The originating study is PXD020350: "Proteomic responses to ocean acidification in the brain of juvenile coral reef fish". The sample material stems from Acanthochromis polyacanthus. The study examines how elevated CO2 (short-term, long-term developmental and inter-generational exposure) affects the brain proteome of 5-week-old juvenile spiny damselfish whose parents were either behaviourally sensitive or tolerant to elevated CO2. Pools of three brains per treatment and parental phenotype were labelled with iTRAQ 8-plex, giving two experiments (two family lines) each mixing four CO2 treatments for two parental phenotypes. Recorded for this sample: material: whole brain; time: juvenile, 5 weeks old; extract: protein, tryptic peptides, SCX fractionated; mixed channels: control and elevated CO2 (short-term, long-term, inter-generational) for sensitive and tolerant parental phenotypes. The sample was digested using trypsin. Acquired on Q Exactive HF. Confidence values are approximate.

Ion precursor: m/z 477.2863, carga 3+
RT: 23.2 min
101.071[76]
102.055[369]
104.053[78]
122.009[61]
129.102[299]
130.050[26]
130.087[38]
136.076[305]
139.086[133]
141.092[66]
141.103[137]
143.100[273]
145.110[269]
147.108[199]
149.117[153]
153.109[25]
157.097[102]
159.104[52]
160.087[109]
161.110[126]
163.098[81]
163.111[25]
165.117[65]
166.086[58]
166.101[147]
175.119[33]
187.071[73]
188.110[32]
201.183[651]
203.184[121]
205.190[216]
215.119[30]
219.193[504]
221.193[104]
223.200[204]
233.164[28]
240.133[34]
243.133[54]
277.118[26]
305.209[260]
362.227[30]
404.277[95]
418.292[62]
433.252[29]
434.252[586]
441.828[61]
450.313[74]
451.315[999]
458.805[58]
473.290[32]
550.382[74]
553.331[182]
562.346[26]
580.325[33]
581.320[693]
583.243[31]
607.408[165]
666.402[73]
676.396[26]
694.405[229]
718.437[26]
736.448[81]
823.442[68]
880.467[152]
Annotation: 102.055 immonium E; 305.209 intact tag; 434.252 b1; 451.315 y1; 550.382 y2; 553.331 a2; 581.320 b2; 607.408 y3; 666.402 a3; 676.396 b3-H2O; 694.405 b3; 718.437 y4-H2O; 736.448 y4; 823.442 b4; 880.467 b5
Putative peptide: (itraq8)-EFLEGVK(itraq8)
Probability correct: 0.99
Close rivals: none close
Mods: an iTRAQ 8-plex tag on the N-terminus and an iTRAQ 8-plex tag on K7; Formula: C52[13C]14H108N14[15N]2O18; Intensity explained: 42%; Organism: Acanthochromis polyacanthus; Neutral mass: 1428.837 Da; Order not shown by the fragments: none